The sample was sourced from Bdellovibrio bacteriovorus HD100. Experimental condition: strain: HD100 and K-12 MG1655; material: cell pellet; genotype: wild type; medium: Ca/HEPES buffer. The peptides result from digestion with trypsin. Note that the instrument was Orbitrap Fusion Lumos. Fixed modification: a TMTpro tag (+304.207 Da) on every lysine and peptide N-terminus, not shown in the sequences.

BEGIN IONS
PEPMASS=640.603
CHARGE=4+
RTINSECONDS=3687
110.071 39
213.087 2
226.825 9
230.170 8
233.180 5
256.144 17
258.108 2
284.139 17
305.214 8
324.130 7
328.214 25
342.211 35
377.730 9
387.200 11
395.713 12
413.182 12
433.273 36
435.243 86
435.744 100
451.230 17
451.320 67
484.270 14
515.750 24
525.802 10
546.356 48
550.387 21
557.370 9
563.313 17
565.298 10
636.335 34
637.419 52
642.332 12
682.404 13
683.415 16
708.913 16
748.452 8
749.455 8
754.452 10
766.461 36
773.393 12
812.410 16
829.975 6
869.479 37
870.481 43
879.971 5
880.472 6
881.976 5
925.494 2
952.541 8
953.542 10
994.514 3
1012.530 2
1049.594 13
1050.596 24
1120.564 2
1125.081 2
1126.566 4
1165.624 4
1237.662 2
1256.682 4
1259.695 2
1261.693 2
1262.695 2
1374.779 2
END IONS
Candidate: EMAHQELGMDVMKK
P(correct): 0.99
Next best: none
Molecular formula: C92[13C]21H190N22[15N]6O31S3; Theoretical neutral mass: 2558.3841 Da; Explained intensity: 23%; Bond coverage: 8 of 13; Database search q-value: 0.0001
Matched peaks: 451.320: y1 +K | 557.370: y4^2+ +VMK | 708.913: y7^2+ +GMD | 829.975: y9^2+ +EL | 565.298: b2 +EM | 636.335: b3 +A | 773.393: b4 +H | 387.200: b4^2+ | 451.230: b5^2+ +Q | 515.750: b6^2+ +E | 110.071: imm(H) | 305.214: cleaved tag
Likely co-fragmented peptide: QLHADPWESVK, charge 3, m/z 640.03; its peaks: 546.356: b2 | 550.387: y2 | 637.419: y3 | 683.415: b3 | 754.452: b4 | 766.461: y4 | 869.479: b5 | 952.541: y5 | 1049.594: y6